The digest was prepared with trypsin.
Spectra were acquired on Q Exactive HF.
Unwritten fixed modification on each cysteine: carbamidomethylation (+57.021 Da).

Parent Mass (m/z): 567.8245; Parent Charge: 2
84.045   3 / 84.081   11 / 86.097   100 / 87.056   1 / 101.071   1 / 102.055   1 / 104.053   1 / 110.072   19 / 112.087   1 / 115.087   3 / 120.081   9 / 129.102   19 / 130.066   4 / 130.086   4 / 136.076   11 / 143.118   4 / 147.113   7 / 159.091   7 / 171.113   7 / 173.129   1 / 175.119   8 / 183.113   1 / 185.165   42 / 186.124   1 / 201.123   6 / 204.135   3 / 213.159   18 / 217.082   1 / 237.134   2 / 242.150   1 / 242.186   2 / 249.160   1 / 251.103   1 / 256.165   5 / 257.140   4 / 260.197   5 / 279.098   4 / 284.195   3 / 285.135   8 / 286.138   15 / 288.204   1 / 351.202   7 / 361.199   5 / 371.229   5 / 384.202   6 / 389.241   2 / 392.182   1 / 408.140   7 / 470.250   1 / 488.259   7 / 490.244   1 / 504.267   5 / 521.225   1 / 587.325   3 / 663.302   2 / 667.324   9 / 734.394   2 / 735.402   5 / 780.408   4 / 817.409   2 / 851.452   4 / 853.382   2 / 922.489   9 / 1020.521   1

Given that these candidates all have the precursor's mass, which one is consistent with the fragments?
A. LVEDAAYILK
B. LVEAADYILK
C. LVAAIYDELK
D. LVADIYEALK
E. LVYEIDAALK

C, i.e. LVAAIYDELK.

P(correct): 99%
Identified fragments:
| m/z | ion |
|---|---|
| 84.045 | Imm-E-H2O |
| 84.081 | Imm-K-NH3 |
| 86.097 | Imm-L/I |
| 102.055 | Imm-E |
| 129.102 | y1-H2O |
| 130.086 | y1-NH3 |
| 136.076 | Imm-Y |
| 143.118 | internal VA-CO |
| 147.113 | y1 |
| 171.113 | internal VA |
| 185.165 | a2 |
| 213.159 | b2 |
| 242.150 | internal VAA |
| 242.186 | y2-H2O |
| 251.103 | internal YD-CO |
| 256.165 | internal AAI |
| 260.197 | y2 |
| 279.098 | internal YD |
| 284.195 | b3 |
| 371.229 | y3-H2O |
| 389.241 | y3 |
| 392.182 | internal IYD |
| 408.140 | internal YDE |
| 504.267 | y4 |
| 521.225 | internal IYDE |
| 667.324 | y5 |
| 780.408 | y6 |
| 851.452 | y7 |
| 922.489 | y8 |